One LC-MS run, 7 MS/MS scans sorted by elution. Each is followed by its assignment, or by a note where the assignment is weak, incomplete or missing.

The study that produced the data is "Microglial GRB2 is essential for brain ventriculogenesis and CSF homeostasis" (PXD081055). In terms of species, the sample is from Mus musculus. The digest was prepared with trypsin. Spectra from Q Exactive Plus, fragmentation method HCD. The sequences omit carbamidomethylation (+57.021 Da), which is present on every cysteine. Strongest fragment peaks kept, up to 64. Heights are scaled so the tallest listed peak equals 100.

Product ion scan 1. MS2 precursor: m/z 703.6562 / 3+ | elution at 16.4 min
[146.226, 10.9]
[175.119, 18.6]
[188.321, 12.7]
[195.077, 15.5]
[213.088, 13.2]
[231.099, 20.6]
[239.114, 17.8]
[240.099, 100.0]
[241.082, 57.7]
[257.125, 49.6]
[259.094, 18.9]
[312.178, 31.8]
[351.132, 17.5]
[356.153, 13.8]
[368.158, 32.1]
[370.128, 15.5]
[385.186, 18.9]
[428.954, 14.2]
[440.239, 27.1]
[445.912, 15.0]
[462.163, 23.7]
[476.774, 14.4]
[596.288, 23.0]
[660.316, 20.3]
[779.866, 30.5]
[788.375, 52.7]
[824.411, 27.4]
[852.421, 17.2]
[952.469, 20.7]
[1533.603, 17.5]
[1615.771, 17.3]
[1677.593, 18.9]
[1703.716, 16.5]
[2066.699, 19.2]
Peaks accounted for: 175.119 (y1 +R); 312.178 (y2 +H); 440.239 (y3 +Q); 824.411 (y6 +QQQ); 952.469 (y7 +Q); 259.094 (b2 +EE); 596.288 (y9-NH3++); 660.316 (y10-NH3++); 788.375 (y12-NH3++); 241.082 (b2-H2O); 370.128 (b3-H2O); 231.099 (a2); 385.186 (QQQ internal)
Proposed peptide: EEEQQQQQQQQQQQHR picked at isotope +1
How sure: 90%
PTMs: none | Molecular formula: C82H130N32O34 | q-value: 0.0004

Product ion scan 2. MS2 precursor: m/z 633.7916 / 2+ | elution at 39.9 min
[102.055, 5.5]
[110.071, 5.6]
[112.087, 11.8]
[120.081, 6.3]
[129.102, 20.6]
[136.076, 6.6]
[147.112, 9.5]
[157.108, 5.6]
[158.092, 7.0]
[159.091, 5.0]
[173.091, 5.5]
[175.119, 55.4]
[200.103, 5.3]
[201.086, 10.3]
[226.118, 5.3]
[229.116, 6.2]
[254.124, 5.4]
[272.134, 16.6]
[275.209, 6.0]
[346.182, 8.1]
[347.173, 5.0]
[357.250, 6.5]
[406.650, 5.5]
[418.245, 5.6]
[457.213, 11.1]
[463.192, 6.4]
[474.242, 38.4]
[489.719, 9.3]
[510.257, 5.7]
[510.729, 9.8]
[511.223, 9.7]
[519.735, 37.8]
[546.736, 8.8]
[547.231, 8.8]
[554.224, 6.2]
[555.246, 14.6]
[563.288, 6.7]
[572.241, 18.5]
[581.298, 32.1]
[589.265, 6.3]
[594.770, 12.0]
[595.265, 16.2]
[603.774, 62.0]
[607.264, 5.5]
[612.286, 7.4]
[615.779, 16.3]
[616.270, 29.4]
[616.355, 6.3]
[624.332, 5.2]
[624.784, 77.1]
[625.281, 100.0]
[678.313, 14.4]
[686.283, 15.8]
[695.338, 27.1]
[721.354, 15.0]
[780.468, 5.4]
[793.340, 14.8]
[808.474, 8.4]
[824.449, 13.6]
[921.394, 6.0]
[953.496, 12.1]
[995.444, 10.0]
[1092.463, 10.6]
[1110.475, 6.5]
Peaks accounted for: nothing assigned
Proposed peptide: unassigned

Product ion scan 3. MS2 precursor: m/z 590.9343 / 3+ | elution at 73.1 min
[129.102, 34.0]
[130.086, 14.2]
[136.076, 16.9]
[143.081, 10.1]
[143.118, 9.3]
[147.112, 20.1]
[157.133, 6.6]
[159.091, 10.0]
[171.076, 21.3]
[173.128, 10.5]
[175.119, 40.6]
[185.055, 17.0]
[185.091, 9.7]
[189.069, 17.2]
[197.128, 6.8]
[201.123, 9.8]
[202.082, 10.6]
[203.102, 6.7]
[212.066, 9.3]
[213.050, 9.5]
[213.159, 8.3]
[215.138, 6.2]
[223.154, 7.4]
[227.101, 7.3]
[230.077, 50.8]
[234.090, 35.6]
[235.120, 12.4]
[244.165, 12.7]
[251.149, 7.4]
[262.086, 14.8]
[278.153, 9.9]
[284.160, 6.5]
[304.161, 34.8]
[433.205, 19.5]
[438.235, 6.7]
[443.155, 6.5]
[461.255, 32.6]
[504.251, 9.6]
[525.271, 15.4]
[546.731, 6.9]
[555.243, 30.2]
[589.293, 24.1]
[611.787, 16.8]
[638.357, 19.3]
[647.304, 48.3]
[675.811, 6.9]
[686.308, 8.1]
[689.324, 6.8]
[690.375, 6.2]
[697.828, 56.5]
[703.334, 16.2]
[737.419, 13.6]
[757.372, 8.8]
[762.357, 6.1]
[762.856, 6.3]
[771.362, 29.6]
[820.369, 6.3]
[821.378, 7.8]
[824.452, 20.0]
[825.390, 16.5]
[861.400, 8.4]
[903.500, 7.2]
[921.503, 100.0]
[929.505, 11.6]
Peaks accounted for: 175.119 (y1 +R); 304.161 (y2 +E); 433.205 (y3 +E); 589.293 (y5 +GV); 703.334 (y6 +N); 861.400 (y8 +GT); 555.243 (y10++ +PE(na)); 611.787 (y11++ +I); 647.304 (y12++ +A); 697.828 (y13++ +T); 771.362 (y14++ +F); 230.077 (b2 +DN); 686.308 (y6-NH3); 546.731 (y10-NH3++); 762.357 (y14-H2O++); 762.856 (y14-NH3++); 212.066 (b2-H2O); 213.050 (b2-NH3); 202.082 (a2)
Proposed peptide: DNFTAIPEGTNGVEER + a sodium ion in place of a proton (+21.982 Da) (site open)
How sure: 90%

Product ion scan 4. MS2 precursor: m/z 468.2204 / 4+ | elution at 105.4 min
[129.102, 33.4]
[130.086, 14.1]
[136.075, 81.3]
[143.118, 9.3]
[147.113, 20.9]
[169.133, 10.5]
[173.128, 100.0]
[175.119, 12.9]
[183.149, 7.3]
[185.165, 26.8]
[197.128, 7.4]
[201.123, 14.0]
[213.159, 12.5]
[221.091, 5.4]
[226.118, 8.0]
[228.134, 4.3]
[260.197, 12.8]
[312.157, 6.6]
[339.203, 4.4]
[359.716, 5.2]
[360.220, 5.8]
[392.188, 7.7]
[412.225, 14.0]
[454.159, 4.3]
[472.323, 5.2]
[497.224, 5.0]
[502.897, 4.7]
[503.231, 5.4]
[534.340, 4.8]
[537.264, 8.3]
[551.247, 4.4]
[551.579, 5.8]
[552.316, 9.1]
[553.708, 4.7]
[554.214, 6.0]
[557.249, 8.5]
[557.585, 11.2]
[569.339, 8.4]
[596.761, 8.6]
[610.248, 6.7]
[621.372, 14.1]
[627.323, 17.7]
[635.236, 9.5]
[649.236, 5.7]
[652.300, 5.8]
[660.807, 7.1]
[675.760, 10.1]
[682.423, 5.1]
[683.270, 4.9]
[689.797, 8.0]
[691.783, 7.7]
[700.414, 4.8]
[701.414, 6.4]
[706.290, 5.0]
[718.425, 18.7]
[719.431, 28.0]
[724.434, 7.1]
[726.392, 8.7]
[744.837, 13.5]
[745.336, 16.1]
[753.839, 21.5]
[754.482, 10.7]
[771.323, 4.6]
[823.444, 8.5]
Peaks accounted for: 147.113 (y1 +K); 260.197 (y2 +L); 596.761 (y9++); 660.807 (y10++ +K); 753.839 (y12++ +GE); 502.897 (y12+++); 557.249 (y13+++ +Y); 201.123 (b2 +SI); 675.760 (b11++); 129.102 (y1-H2O); 130.086 (y1-NH3); 392.188 (y6-H2O++); 652.300 (y10-NH3++); 744.837 (y12-H2O++); 745.336 (y12-NH3++); 173.128 (a2); 221.091 (YG internal); 136.075 (immonium Y); 503.231 (y12+++ M+1); 557.585 (y13+++ M+1)
Proposed peptide: SIYGEKFEDENFILK with a calcium ion in place of two protons (+37.947 Da); the site is not settled
How sure: 90%

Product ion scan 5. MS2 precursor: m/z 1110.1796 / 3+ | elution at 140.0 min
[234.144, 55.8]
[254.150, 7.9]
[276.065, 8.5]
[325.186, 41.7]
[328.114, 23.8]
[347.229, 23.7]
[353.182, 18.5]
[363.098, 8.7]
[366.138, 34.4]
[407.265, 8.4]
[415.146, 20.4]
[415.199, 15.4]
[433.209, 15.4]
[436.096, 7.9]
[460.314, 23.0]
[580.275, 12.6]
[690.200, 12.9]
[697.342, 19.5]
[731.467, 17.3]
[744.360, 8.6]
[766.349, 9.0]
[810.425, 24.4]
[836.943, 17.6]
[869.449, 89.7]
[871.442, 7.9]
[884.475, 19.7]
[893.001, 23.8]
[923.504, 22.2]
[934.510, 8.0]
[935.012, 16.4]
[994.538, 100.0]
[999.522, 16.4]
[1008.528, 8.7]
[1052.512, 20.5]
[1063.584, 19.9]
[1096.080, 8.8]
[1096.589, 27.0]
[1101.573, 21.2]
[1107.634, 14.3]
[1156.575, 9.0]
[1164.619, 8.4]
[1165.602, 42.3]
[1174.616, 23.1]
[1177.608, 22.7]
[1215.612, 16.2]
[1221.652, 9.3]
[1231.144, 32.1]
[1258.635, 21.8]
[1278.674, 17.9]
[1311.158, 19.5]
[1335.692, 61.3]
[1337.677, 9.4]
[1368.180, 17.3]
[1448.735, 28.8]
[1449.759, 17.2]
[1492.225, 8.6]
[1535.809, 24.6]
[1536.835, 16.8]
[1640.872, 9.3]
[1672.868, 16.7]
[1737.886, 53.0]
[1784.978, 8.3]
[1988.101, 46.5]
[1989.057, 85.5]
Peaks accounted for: 234.144 (y2 +SK); 347.229 (y3 +I); 460.314 (y4 +L); 731.467 (y7 +GTL); 1063.584 (y11); 1221.652 (y13 +GT); 1278.674 (y14 +G); 1335.692 (y15 +G); 1535.809 (y17 +SL); 1672.868 (y18 +H); 836.943 (y18++); 1008.528 (y21++ +Q(deam)LT); 1231.144 (y25++); 1311.158 (y26++ +C); 999.522 (y21-H2O++); 1101.573 (y23-H2O++); 1165.602 (y24-H2O++); 328.114 (b3-H2O); 415.146 (b4-H2O); 690.200 (b6-H2O); 363.098 (SCD internal); 436.096 (CDC internal)
Proposed peptide: ESESCDCLQGFQ(deam)LTHSLGGGTGSGMGTLLISK
How sure: 80%
Lower-ranked matches: ESESCDCLQ(deam)GFQLTHSLGGGTGSGMGTLLISK (prob. 10%)

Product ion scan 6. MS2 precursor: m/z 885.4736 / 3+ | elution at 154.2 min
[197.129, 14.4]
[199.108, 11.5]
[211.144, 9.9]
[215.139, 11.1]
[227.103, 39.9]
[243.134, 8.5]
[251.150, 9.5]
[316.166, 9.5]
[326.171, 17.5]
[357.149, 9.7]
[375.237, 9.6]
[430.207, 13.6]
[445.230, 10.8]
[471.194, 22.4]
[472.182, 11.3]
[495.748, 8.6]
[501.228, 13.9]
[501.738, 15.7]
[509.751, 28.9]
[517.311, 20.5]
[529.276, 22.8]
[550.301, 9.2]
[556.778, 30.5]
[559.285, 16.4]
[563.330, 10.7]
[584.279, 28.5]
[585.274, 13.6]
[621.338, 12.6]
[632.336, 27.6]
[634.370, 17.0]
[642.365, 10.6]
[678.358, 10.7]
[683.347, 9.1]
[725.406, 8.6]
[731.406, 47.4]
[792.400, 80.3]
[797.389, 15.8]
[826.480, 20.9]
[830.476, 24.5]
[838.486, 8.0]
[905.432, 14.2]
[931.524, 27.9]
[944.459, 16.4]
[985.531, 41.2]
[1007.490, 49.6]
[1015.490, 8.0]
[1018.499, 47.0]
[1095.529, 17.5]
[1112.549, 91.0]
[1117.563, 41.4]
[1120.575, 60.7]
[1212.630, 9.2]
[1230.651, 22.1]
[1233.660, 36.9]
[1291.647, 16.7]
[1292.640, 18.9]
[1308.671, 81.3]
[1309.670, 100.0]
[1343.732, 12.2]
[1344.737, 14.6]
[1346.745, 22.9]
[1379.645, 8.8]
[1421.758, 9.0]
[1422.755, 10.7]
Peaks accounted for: 357.149 (y4); 471.194 (y5 +N); 584.279 (y6 +I); 683.347 (y7 +V); 797.389 (y8 +N); 944.459 (y9 +F); 1015.490 (y10 +A); 1112.549 (y11 +P); 556.778 (y11++); 1308.671 (y13 +PV); 1421.758 (y14 +L); 251.150 (b2 +HI); 563.330 (b5 +AQL); 634.370 (b6 +A); 1007.490 (b10); 1120.575 (b11 +L); 1233.660 (b12 +I); 1346.745 (b13 +L); 1095.529 (y11-NH3); 1291.647 (y13-NH3); 316.166 (PAF internal); 430.207 (PAFN internal); 529.276 (PAFNV internal); 642.365 (PAFNVI internal); 1292.640 (y13-NH3 M+1); 1309.670 (y13 M+1); 1422.755 (y14 M+1)
Proposed peptide: HIAQLAGNSDLILPVPAFNVINGGSH
How sure: 99%
PTMs: none | Molecular formula: C119H188N34O35 | Mass error: +0.5 ppm | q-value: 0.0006

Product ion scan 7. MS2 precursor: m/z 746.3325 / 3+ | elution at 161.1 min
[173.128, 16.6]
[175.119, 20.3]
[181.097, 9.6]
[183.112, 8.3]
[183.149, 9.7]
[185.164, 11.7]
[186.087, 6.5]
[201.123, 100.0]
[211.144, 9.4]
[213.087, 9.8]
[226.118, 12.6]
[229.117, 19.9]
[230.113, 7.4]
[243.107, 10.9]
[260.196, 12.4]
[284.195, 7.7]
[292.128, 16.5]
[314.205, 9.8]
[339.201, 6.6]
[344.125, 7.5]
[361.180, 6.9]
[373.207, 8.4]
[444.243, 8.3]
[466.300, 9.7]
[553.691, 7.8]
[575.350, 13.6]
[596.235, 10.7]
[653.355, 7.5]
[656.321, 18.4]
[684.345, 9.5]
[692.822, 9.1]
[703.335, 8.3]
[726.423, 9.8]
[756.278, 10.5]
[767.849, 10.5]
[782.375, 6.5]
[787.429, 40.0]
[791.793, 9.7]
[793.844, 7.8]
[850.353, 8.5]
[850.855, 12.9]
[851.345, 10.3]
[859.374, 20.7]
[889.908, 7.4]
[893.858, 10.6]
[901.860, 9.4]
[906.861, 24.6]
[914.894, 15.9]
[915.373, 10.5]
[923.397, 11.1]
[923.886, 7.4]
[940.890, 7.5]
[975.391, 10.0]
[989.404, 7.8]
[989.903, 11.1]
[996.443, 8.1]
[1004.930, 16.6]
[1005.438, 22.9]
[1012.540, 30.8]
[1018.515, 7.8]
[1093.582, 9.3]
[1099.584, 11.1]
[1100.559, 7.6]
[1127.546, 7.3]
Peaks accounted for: 260.196 (y2 +LK); 726.423 (y6); 1018.515 (y8 +YE); 793.844 (y13++); 859.374 (y14++ +M); 923.397 (y15++ +Q); 1004.930 (y16++ +Y); 229.117 (b2 +DL); 850.353 (y14-H2O++); 850.855 (y14-NH3++); 914.894 (y15-NH3++); 201.123 (a2); 1005.438 (y16++ M+1)
Proposed peptide: DLYQMSDSQLYEAFTFLK, carrying a calcium ion in place of two protons (+37.947 Da) at an undetermined site
How sure: 40%